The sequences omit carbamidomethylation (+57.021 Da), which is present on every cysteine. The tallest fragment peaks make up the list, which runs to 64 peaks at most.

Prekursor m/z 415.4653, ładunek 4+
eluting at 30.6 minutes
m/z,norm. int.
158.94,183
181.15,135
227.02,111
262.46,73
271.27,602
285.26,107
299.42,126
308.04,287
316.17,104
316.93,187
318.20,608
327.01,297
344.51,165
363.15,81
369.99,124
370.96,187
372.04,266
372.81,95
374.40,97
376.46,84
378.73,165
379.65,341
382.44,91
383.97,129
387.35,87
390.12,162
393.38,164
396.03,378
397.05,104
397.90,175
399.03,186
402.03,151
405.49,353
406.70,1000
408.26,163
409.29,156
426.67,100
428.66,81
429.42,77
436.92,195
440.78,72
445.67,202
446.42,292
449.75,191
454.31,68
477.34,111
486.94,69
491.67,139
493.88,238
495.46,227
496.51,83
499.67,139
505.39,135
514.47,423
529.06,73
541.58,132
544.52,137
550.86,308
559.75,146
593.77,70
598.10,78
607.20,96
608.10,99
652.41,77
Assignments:
mz,ion
181.15,y1 +R(+6)
318.20,y2 +H
445.67,y6++
495.46,y7++ +V
559.75,y8++ +E
271.27,b4++
449.75,b7++ +EVE
514.47,b8++ +E
607.20,b9++ +W
405.49,b9+++
408.26,b3-H2O
652.41,b5-H2O
440.78,b7-H2O++
158.94,imm W
Possible sequences:
1) R(+6)K(+6)EDEVEEWQHR(+6) - high, 99%
Elemental formula: C51[13C]18H105N23O24
Calculated monoisotopic mass: 1657.8307 Da
Precursor error: +0.9 ppm
Bonds covered: 8 of 11
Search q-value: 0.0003
Measured neutral mass: 1657.832 Da
Order taken from the database: R1-D4

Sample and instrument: Biological source: Mus musculus. Recorded for this sample: strain: TtT/GF; material: cultured cells; silac mix: vehicle (light) and TGFβ (heavy); fraction: fraction 6. The protease used was trypsin. Analysis was carried out on LTQ Orbitrap. The fragment scans are low resolution (about ±0.5 m/z).